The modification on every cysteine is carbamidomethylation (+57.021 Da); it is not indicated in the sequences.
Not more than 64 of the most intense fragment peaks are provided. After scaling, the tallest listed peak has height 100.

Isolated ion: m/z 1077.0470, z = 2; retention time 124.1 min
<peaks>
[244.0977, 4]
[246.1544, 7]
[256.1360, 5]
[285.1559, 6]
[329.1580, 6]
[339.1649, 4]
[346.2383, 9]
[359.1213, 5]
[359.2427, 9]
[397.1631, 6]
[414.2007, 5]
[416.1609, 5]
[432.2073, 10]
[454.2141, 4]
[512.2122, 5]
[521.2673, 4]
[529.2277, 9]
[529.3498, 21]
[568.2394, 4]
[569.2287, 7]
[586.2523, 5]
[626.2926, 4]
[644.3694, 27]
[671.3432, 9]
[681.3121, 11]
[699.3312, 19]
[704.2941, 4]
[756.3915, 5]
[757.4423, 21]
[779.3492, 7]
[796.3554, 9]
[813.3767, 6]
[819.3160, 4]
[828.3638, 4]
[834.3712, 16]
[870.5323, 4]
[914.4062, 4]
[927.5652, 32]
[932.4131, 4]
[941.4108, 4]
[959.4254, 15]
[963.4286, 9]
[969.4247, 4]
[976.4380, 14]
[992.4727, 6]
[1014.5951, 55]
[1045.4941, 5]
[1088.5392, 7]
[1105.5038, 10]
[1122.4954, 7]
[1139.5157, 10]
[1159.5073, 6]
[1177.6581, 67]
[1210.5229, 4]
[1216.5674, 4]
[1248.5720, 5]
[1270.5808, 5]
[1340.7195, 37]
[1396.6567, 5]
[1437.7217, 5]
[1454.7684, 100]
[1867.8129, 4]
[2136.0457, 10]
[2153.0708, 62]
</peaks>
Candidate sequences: {"GINEDGINYYSGLIDGLIAR": "99%"}
PTMs: none
Molecular formula: C95H149N25O32
Calculated monoisotopic mass: 2152.0800 Da
Precursor mass error: -0.3 ppm
Explained intensity: 66%
Bonds covered: 15 of 19
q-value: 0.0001
Peak labels: 246.1544 -> y2; 285.1559 -> b3; 359.1213 -> internal NED; 359.2427 -> y3; 414.2007 -> b4; 529.2277 -> b5; 529.3498 -> y5; 568.2394 -> b6-H2O; 569.2287 -> b6-NH3; 586.2523 -> b6; 644.3694 -> y6; 681.3121 -> b7-H2O; 699.3312 -> b7; 757.4423 -> y7; 796.3554 -> b8-NH3; 813.3767 -> b8; 870.5323 -> y8; 927.5652 -> y9; 959.4254 -> b9-NH3; 976.4380 -> b9; 1014.5951 -> y10; 1122.4954 -> b10-NH3; 1139.5157 -> b10; 1177.6581 -> y11; 1340.7195 -> y12; 1396.6567 -> b13; 1437.7217 -> y13-NH3; 1454.7684 -> y13

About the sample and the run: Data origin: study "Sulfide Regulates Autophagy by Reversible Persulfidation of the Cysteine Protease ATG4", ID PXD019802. Sample species: Arabidopsis thaliana. The study asks whether hydrogen sulfide controls autophagy in Arabidopsis through persulfidation of the cysteine protease ATG4. For proteomics, leaves of soil-grown wild-type plants sprayed with water or abscisic acid (ABA) for 0, 3 and 6 h were enriched for persulfidated proteins. Three biological replicates were analysed by DDA and SWATH-MS. Sample conditions: genotype: wild type; material: leaf; treatment: abscisic acid; time: 3 h; medium: soil; extract: persulfidated proteins (tag-switch, streptavidin enrichment). The digesting enzyme was trypsin. Instrument = TripleTOF 5600.